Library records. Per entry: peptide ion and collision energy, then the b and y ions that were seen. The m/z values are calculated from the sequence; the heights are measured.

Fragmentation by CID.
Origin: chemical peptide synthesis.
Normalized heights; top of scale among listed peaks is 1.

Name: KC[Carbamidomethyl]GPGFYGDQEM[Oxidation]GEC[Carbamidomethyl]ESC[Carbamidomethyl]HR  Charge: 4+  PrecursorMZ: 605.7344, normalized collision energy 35
805.785(1.000) [y13++]
591.880(0.575) [y14+++]
647.297(0.332) [b6]
777.274(0.246) [y12++]
887.317(0.216) [y14++]
655.732(0.197) [y10++]
405.684(0.188) [b7++]
711.268(0.151) [y18+++]
719.761(0.138) [y11++]
810.360(0.128) [b7]
591.210(0.111) [y9++]
491.708(0.099) [b9++]
434.195(0.088) [b8++]
518.519(0.072) [y12+++]
500.229(0.070) [b5]
555.737(0.069) [b10++]
517.693(0.057) [y8++]
324.152(0.053) [b6++]
480.176(0.045) [y11+++]
867.382(0.037) [b8]
693.776(0.032) [b12++]
424.661(0.032) [y6++]
620.259(0.028) [b11++]
982.409(0.026) [b9]
640.903(0.026) [y15+++]
559.241(0.025) [y4]
931.345(0.022) [b16++]
692.261(0.019) [y17+++]
749.273(0.017) [b19+++]
289.133(0.014) [b2]
786.808(0.013) [b14++]
346.154(0.013) [b3]
443.207(0.011) [b4]
472.209(0.010) [y3]
764.612(0.009) [y19+++]
283.443(0.009) [y6+++]
659.910(0.009) [y16+++]
437.490(0.008) [y10+++]
489.182(0.007) [y7++]
1110.467(0.007) [b10]
312.178(0.006) [y2]
960.851(0.006) [y15++]
722.287(0.006) [b13++]
280.124(0.005) [y4++]
394.476(0.005) [y9+++]
175.119(0.004) [y1]
326.457(0.004) [y7+++]
848.314(0.004) [y6]
866.824(0.003) [b15++]
989.362(0.002) [y16++]
977.356(0.002) [y7]
345.464(0.002) [y8+++]
230.099(0.001) [y5+++]
1054.876(0.001) [b18++]
1037.888(0.001) [y17++]
1181.413(0.001) [y9]
974.861(0.001) [b17++]

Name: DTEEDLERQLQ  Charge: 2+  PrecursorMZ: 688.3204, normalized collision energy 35
1229.564(1.000) [b10]
1116.480(0.417) [b9]
615.286(0.346) [b10++]
544.320(0.324) [y4]
988.422(0.246) [b8]
558.744(0.227) [b9++]
673.363(0.189) [y5]
832.321(0.188) [b7]
901.474(0.119) [y7]
260.160(0.106) [y2]
703.278(0.088) [b6]
786.447(0.086) [y6]
580.283(0.079) [y9++]
1030.516(0.070) [y8]
590.194(0.059) [b5]
388.219(0.055) [y3]
475.167(0.047) [b4]
494.715(0.024) [b8++]
630.807(0.022) [y10++]
346.124(0.017) [b3]
1159.559(0.014) [y9]
217.082(0.008) [b2]
515.762(0.005) [y8++]
451.241(0.003) [y7++]
393.727(0.001) [y6++]
337.185(0.001) [y5++]

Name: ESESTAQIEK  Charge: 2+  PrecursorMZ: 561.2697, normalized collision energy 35
534.204(1.000) [b5]
588.335(0.573) [y5]
517.298(0.338) [y4]
776.415(0.271) [y7]
389.239(0.261) [y3]
689.383(0.239) [y6]
276.155(0.170) [y2]
905.457(0.074) [y8]
453.232(0.059) [y8++]
975.427(0.038) [b9]
217.082(0.034) [b2]
346.124(0.024) [b3]
846.384(0.024) [b8]
388.711(0.021) [y7++]
733.300(0.018) [b7]
605.241(0.018) [b6]
496.748(0.017) [y9++]
433.157(0.011) [b4]
345.195(0.005) [y6++]
992.490(0.002) [y9]